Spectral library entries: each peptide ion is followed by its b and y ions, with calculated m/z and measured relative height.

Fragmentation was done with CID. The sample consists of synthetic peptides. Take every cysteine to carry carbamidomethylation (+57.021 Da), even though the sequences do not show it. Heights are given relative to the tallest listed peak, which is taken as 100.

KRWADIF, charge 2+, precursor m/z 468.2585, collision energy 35
166.086 17 y1+
279.170 20 y2+
285.203 4 b2+
329.177 39 b5++
385.719 100 b6++
542.320 11 b4+
657.347 52 b5+
770.431 26 b6+
807.415 4 y6+

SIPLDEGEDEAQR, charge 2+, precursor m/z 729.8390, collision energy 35
618.284 1 y5+
629.781 100 y11++
804.348 2 y7+
933.391 2 y8+
1048.418 2 y9+
1258.555 4 y11+

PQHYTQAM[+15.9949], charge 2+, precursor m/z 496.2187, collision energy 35
166.053 55 y1+
226.119 7 b2+
237.090 58 y2+
314.148 2 b5++
363.178 25 b3+
365.149 18 y3+
378.177 6 b6++
383.663 2 y6++
413.696 48 b7++
447.692 6 y7++
466.197 49 y4+
526.241 36 b4+
627.289 32 b5+
629.260 19 y5+
755.347 65 b6+
766.319 8 y6+
826.384 100 b7+
894.377 2 y7+

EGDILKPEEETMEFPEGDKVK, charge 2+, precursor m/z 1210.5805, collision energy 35
374.276 4 y3+
415.182 4 b4+
528.266 15 b5+
546.325 8 y5+
656.361 5 b6+
675.367 2 y6+
753.414 2 b7+
769.856 1 y13++
772.420 28 y7+
882.457 10 b8+
919.488 29 y8+
937.922 5 b16++
946.951 28 y16++
966.433 3 b17++
1003.493 9 y17++
1011.499 5 b9+
1023.946 2 b18++
1048.531 8 y9+
1060.035 52 y18++
1087.994 3 b19++
1117.548 6 y19++
1137.528 34 b20++
1140.542 7 b10+
1146.059 30 y20++
1179.571 13 y10+
1241.590 2 b11+
1280.619 10 y11+
1372.630 5 b12+
1409.662 11 y12+
1501.673 11 b13+
1538.704 8 y13+
1648.741 17 b14+
1667.747 2 y14+
1764.800 100 y15+
1874.836 4 b16+
1892.895 6 y16+

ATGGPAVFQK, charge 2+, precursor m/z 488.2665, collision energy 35
147.113 6 y1+
173.092 20 b2+
275.171 6 y2+
287.135 17 b4+
345.203 17 y6++
373.713 2 y7++
402.224 38 y8++
422.240 52 y3+
452.748 30 y9++
455.225 3 b6+
521.308 9 y4+
554.293 23 b7+
592.345 3 y5+
689.398 44 y6+
701.362 5 b8+
746.420 12 y7+
803.441 100 y8+
829.420 14 b9+

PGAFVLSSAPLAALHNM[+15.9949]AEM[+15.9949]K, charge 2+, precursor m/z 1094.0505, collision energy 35
373.187 8 b4+
472.255 12 b5+
494.228 4 y4+
585.340 16 b6+
672.372 8 b7+
755.306 12 y6+
801.884 8 y15++
830.441 20 b9+
847.440 8 b17++
858.426 8 y16++
892.365 20 y7+
907.961 4 y17++
947.480 16 b19++
981.495 8 y18++
1005.449 16 y8+
1017.013 4 y19++
1020.998 20 b20++
1040.578 40 b11+
1045.524 8 y20++
1076.486 56 y9+
1111.615 8 b12+
1147.523 12 y10+
1182.652 4 b13+
1295.736 12 b14+
1357.660 100 y12+
1428.697 24 y13+
1432.795 20 b15+
1515.729 16 y14+
1546.838 4 b16+
1602.761 20 y15+
1715.845 12 y16+
1893.953 4 b19+

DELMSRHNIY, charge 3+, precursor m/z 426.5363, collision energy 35
182.081 17 y1+
245.077 16 b2+
295.165 2 y2+
358.161 2 b3+
366.671 2 b6++
395.204 8 y6++
409.208 12 y3+
460.724 20 y7++
492.222 3 b8++
517.266 100 y8++
548.764 23 b9++
581.787 1 y9++

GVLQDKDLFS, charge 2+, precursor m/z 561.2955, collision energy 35
253.118 14 y2+
270.181 4 b3+
366.202 1 y3+
398.240 3 b4+
426.709 3 y7++
435.240 5 b8++
481.229 1 y4+
483.251 18 y8++
508.774 100 b9++
513.267 3 b5+
532.785 10 y9++
609.324 2 y5+
641.362 3 b6+
724.351 8 y6+
756.389 2 b7+
852.410 9 y7+
869.473 41 b8+
965.494 2 y8+
1016.541 8 b9+

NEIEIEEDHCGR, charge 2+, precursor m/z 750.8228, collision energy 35
232.140 4 y2+
244.093 21 b2+
357.177 42 b3+
392.171 23 y3+
451.675 4 y7++
486.219 40 b4+
508.217 12 y8++
529.230 54 y4+
555.241 1 b9++
572.738 17 y9++
599.304 12 b5+
629.280 100 y10++
644.257 33 y5+
693.801 20 y11++
728.346 7 b6+
773.299 48 y6+
857.389 4 b7+
902.342 97 y7+
972.416 8 b8+
1015.426 75 y8+
1109.475 14 b9+
1144.469 72 y9+
1257.553 19 y10+
1269.505 8 b10+
1326.527 2 b11+

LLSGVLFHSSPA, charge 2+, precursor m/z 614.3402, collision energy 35
187.108 34 y2+
227.175 6 b2+
314.207 2 b3+
429.229 2 y8++
470.297 19 b5+
477.774 13 b9++
498.231 33 y5+
501.256 5 y10++
521.290 4 b10++
557.798 31 y11++
569.816 6 b11++
583.381 22 b6+
645.299 22 y6+
730.450 5 b7+
758.383 28 y7+
857.452 4 y8+
867.509 9 b8+
914.473 8 y9+
1001.505 42 y10+
1041.573 100 b10+
1114.589 1 y11+